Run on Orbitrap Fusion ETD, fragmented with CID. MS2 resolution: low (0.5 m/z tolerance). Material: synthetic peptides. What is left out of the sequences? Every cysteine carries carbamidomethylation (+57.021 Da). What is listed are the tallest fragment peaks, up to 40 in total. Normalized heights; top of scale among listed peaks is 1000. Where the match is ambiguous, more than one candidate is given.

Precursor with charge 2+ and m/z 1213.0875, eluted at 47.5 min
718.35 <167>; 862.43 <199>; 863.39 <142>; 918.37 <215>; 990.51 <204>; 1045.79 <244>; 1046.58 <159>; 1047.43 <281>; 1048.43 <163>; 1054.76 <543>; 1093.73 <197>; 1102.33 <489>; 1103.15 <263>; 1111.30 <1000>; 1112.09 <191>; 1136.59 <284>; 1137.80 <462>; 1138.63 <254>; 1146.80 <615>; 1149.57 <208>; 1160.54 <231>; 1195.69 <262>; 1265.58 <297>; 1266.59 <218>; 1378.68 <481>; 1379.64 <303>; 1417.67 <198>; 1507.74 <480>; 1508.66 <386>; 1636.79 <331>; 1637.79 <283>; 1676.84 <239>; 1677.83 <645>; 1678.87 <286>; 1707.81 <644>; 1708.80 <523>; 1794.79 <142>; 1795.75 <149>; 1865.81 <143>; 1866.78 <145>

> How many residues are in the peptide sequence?
22 residues.

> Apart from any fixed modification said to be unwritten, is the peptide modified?
No, nothing to report.

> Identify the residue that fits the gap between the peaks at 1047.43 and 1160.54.
Between the peaks lies a gap of 113.11, matching leucine or isoleucine (L/I), for which the residue mass is 113.08.

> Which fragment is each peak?
718.35 = y7, 918.37 = y9, 1047.43 = y10, 1160.54 = y11, 1417.67 = y13, 1136.59 = b10, 1265.58 = b11, 1378.68 = b12, 1507.74 = b13, 1636.79 = b14, 1707.81 = b15, 1794.79 = b16, 1865.81 = b17, 1054.76 = b19^2, 1111.30 = b20^2, 990.51 = b9-H2O, 1146.80 = b21^2 or y21-H2O^2, 1048.43 = y10 isotope, 1266.59 = b11 isotope, 1379.64 = b12 isotope, 1508.66 = b13 isotope, 1637.79 = b14 isotope, 1708.80 = b15 isotope, 1795.75 = b16 isotope, 1866.78 = b17 isotope

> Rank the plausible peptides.
DVQHLQSSLQELEEASANQIAD (very likely)

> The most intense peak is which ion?
The signal at m/z 1111.30 is annotated b20^2: the first 20 residues (DVQHLQSSLQELEEASANQI), charge 2+.

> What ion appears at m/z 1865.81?
The peak at m/z 1865.81 belongs to b17, i.e. the first 17 residues (DVQHLQSSLQELEEASA), charge 1+.

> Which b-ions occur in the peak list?
b10, b11, b12, b13, b14, b15, b16, b17, b19 and b20.

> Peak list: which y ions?
y7, y9, y10, y11 and y13.